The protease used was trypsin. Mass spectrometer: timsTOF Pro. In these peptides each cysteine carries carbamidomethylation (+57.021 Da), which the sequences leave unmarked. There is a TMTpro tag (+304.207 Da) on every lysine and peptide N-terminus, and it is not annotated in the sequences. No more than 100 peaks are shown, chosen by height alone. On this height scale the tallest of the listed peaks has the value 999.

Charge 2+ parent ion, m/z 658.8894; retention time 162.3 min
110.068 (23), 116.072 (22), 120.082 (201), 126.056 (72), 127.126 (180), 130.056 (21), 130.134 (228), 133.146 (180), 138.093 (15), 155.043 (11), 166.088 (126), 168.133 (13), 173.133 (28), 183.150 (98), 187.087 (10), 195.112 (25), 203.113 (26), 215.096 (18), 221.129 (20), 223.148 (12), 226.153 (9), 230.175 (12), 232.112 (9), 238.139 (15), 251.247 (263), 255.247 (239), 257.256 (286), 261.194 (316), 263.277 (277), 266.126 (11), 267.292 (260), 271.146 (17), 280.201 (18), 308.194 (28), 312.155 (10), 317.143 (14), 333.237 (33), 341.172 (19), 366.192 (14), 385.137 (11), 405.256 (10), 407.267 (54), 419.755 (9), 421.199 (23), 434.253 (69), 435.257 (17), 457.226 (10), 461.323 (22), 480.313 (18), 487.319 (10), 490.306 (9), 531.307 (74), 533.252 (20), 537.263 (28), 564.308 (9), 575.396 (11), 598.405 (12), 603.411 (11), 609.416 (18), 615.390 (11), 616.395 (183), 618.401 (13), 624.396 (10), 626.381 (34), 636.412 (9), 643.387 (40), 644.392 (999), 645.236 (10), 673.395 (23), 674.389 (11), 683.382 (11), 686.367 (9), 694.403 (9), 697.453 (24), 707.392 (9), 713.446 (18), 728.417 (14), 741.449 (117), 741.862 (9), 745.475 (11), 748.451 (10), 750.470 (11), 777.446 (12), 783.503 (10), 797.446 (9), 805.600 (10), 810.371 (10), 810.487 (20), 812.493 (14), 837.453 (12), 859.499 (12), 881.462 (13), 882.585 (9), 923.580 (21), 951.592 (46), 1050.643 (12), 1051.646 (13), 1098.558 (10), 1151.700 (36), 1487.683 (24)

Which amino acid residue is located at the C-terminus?
Phenylalanine (F).

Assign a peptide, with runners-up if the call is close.
EPLPPIVTF
Match confidence: 0.98

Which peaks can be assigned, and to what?
immonium F at 120.08, tag reporter at 127.13, tag reporter at 130.13, tag reporter at 133.15, y1+ at 166.09, internal-PP at 195.11, internal-PPIV at 407.27, b1+ at 434.25, b1+ M+1 at 435.26, b2+ at 531.31, a3+ at 616.40, b3-H2O+ at 626.38, b3+ at 644.39, y6+ at 673.40, b4+ at 741.45, b6+ at 951.59, b7+ at 1050.64, b7+ M+1 at 1051.65, b8+ at 1151.70

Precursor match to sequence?
m/z (calc) = 658.8929; error = -5.3 ppm.